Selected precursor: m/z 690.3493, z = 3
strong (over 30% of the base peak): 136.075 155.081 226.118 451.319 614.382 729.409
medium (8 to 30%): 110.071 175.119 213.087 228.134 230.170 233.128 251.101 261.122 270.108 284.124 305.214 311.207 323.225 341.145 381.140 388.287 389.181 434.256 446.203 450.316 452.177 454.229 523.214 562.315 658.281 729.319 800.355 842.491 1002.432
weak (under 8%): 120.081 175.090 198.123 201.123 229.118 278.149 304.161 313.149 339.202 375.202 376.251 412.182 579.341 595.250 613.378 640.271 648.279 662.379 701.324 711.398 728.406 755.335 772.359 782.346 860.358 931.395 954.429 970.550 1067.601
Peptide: MAPYQGPDAAPGALDYK[TMTpro], probability 0.99
Formula: C87[13C]7H142N20[15N]2O28S
Calculated mass: 2068.0260 Da
Explained intensity: 57%
Bond coverage: 9 of 16
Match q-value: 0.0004
From protein: Alpha-actinin-4 (Actn4, P57780)
Species: Mus musculus
Assigned peaks: 136.08 -> immonium Y; 175.09 -> a2; 226.12 -> internal-APG; 270.11 -> internal-GPD; 284.12 -> internal-PDA; 305.21 -> whole tag; 339.20 -> internal-PGAL; 341.15 -> internal-GPDA; 389.18 -> internal-PYQ; 446.20 -> internal-PYQG; 451.32 -> y1; 454.23 -> internal-PGALD; 614.38 -> y2; 648.28 -> b6; 658.28 -> internal-PYQGPD; 711.40 -> y3-H2O; 729.41 -> y3; 842.49 -> y4; 860.36 -> b8; 931.40 -> b9; 970.55 -> y6; 1002.43 -> b10; 1067.60 -> y7

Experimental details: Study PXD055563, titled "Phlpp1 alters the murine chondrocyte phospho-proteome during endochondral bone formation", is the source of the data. Sample from Mus musculus. Sample conditions: material: chondrocytes; extract: total protein (unenriched); fraction: 05. Protein digestion was performed with trypsin. Measurements were performed with Orbitrap Fusion Lumos as the instrument.